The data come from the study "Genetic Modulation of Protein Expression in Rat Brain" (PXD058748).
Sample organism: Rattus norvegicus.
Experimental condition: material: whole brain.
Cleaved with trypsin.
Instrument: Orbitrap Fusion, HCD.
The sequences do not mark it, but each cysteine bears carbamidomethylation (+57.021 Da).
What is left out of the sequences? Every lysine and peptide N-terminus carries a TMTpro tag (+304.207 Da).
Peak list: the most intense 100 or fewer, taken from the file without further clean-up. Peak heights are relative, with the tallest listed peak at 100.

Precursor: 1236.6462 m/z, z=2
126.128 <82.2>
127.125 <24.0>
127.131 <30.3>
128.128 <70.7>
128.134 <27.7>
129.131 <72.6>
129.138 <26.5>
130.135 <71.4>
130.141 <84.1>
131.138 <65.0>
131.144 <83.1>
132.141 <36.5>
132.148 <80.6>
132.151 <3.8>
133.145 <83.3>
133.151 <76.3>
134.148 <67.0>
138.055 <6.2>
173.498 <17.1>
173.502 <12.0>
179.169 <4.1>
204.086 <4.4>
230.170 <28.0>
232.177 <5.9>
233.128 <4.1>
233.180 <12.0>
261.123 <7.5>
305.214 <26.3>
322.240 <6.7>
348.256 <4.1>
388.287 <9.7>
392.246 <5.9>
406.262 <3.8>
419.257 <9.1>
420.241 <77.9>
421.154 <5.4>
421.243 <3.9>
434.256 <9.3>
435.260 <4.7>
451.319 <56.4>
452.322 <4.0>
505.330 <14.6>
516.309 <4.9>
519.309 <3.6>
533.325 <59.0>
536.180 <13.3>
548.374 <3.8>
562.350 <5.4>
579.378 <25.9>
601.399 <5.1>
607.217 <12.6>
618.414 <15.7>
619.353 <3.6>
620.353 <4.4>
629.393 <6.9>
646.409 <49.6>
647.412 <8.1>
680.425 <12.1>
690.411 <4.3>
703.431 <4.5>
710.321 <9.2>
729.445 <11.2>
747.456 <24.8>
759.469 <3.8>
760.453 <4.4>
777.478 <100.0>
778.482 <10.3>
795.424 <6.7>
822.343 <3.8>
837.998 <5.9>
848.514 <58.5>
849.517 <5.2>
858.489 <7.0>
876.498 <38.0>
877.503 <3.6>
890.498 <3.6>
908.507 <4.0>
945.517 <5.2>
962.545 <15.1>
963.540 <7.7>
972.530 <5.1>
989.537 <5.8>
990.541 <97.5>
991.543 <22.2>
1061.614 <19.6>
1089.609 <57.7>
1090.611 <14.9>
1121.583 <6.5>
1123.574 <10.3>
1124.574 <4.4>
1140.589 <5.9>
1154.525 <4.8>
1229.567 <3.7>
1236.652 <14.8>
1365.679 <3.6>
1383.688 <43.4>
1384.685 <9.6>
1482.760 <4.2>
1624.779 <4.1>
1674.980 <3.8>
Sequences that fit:
* DLLTENVPYCDAPTQK, 0.99
PTMs: only the fixed ones
Theoretical neutral mass: 2471.2863 Da
Error: -3.4 ppm
Bonds covered: 13 of 15
Order taken from the database: P8-Y9, C10-D11
Peaks accounted for:
* 777.478 = y4
* 990.541 = b6
* 130.141 = reporter ion
* 133.145 = reporter ion
* 131.144 = reporter ion
* 126.128 = reporter ion
* 132.148 = reporter ion
* 420.241 = b1
* 133.151 = reporter ion
* 129.131 = reporter ion
* 130.135 = reporter ion
* 128.128 = reporter ion
* 134.148 = reporter ion
* 131.138 = reporter ion
* 533.325 = b2
* 848.514 = y5
* 1089.609 = b7
* 451.319 = y1
* 646.409 = b3
* 1383.688 = y9
* 876.498 = b5
* 132.141 = reporter ion
* 127.131 = reporter ion
* 128.134 = reporter ion
* 129.138 = reporter ion
* 305.214 = intact tag
* 579.378 = y2
* 747.456 = b4
* 127.125 = reporter ion
* 991.543 = b6 iso1
* 1061.614 = a7
* 618.414 = a3
* 962.545 = a6
* 1090.611 = b7 iso1
* 1236.652 = parent^2
* 505.330 = a2
* 536.180 = internal PYCD
* 607.217 = internal PYCDA
* 680.425 = y3
* 729.445 = b4-H2O
* 778.482 = y4 iso1
* 1123.574 = y7
* 1384.685 = y9 iso1
* 647.412 = b3 iso1
* 963.540 = a6 iso1
* 261.123 = internal PY
* 858.489 = b5-H2O
* 392.246 = a1
* 562.350 = y2-NH3
* 421.154 = internal PYC
* 849.517 = y5 iso1
* 972.530 = b6-H2O
* 760.453 = y4-NH3
* 1124.574 = y7 iso1
* 1482.760 = y10
* 1624.779 = b11
* 233.128 = internal PY-CO
* 452.322 = y1 iso1
* 421.243 = b1 iso1
* 132.151 = reporter ion
* 759.469 = y4-H2O
* 1365.679 = y9-H2O
* 877.503 = b5 iso1